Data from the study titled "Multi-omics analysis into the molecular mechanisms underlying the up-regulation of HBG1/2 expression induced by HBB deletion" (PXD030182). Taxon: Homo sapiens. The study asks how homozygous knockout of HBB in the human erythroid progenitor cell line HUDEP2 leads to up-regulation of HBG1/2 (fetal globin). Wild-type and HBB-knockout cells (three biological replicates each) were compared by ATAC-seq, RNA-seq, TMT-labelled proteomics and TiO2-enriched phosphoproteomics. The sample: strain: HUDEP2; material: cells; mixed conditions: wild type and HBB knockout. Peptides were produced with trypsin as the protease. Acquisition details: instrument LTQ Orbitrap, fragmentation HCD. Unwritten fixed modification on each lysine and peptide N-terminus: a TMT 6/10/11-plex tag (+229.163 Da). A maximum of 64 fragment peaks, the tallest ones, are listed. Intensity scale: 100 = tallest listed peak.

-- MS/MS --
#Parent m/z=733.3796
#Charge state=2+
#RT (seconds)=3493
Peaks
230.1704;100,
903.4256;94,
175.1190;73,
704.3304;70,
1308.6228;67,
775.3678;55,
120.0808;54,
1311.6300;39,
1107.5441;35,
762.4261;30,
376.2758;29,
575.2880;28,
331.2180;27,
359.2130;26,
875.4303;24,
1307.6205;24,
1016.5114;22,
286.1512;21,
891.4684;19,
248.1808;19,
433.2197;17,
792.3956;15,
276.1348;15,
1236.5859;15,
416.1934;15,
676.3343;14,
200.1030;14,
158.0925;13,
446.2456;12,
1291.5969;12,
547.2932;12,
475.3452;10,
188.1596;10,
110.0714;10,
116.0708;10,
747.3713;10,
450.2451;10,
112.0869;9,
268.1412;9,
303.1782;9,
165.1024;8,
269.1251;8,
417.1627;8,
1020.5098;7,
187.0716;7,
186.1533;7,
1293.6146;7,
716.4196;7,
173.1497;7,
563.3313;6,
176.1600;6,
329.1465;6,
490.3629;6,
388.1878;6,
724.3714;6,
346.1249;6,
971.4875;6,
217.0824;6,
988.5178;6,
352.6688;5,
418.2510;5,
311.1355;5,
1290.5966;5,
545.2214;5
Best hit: ESEEAQIFQR [0.99]
Formula: C60[13C]4H101N16[15N]O22
Monoisotopic mass: 1464.7412 Da
Intensity explained: 70%
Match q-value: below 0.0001
Measured neutral mass: 1464.745 Da
Stretches of unproven order: none
Fragment ions:
y1	175.1190
y2	303.1782
y3	450.2451
y4	563.3313
y6	762.4261
y7	891.4684
y8	1020.5098
y9	1107.5441
b1	359.2130
b2	446.2456
b3	575.2880
b4	704.3304
b5	775.3678
b6	903.4256
b7	1016.5114
y1-17	158.0925
y2-17	286.1512
y3-17	433.2197
a1	331.2180
a2	418.2510
a3	547.2932
a4	676.3343
a5	747.3713
a6	875.4303
a7	988.5178
p-18(2+)	724.3714
AQ internal	200.1030
SE internal	217.0824
FQ internal	276.1348
EAQ-18 internal	311.1355
EAQ internal	329.1465
SEE internal	346.1249
SEEA internal	417.1627
immonium R-17	112.0869
immonium F	120.0808
whole tag	230.1704